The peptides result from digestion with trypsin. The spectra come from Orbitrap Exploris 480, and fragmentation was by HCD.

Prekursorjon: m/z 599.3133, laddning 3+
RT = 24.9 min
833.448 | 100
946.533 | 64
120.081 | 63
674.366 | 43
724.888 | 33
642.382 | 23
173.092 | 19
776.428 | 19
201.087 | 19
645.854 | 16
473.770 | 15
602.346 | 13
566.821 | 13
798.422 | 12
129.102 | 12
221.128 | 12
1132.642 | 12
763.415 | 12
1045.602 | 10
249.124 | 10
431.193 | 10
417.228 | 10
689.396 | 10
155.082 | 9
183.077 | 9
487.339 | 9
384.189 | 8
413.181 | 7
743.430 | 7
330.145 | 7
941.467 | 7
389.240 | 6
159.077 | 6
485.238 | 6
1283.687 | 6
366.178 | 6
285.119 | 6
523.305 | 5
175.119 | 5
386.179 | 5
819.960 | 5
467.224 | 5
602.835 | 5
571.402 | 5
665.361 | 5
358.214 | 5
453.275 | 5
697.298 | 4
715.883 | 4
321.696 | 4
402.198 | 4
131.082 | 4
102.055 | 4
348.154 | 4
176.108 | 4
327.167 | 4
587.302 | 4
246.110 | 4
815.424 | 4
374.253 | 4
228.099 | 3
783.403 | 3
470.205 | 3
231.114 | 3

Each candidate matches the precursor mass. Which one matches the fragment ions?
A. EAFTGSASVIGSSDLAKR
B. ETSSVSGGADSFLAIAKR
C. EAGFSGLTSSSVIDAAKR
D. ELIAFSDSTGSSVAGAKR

A: EAFTGSASVIGSSDLAKR. Matches among the b and y ions: 19 for A, 5 for B, 6 for C and 2 for D.

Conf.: very high, 99%
What each peak is:
ion	m/z
y8	833.45
y9	946.53
F immonium	120.08
y14^2+	674.37
y15^2+	724.89
a2	173.09
y7	776.43
b2	201.09
y13^2+	645.85
y9^2+	473.77
y11^2+	566.82
y16^2+	798.42
int. FT-CO	221.13
y11	1132.64
y10	1045.60
int. FT	249.12
b4-H2O	431.19
y8^2+	417.23
y6	689.40
b2-H2O	183.08
y4	487.34
b3-H2O	330.15
y10^2+	523.31
y1	175.12
y14-H2O^2+	665.36
y15-H2O^2+	715.88
a1	102.06
b3	348.15
int. TGS	246.11
y3	374.25
int. TGS-H2O	228.10
int. FT-H2O	231.11
Another precursor seems to contribute: GTIGGKPSENLTPLDAVK/3 at m/z 599.67, with b2 159.08, y6 642.38, y7 743.43, b10 941.47, y12 1283.69